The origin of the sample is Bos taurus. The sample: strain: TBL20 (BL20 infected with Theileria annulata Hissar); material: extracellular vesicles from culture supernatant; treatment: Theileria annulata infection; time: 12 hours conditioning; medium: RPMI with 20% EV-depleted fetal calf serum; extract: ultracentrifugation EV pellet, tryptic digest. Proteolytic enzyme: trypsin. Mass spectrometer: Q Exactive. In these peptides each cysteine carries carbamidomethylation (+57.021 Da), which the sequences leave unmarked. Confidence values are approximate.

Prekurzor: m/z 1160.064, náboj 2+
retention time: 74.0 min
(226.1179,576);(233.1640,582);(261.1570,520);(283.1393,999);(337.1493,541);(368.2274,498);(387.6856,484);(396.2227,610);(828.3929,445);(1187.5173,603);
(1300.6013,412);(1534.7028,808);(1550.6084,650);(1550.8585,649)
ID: IFEPQGISFLETESTFMTNK (strong)
Mods: none | Molecular formula: C105H159N23O34S | Monoisotopic mass: 2318.1141 Da | Share of listed intensity explained: 66% | Source protein: Inter-alpha-trypsin inhibitor heavy chain H4 (ITIH4, Q3T052) | Organism: Bos taurus | Stretches of unproven order: I1-F2, E3-I7, S8-F9, E11-E13, S14-K20
Ions assigned: 283.1393 int PQG, 1534.7028 y13+, 396.2227 int PQGI, 1187.5173 y10+, 233.1640 a2+, 226.1179 int PQ, 261.1570 b2+, 828.3929 y7+, 1300.6013 y11+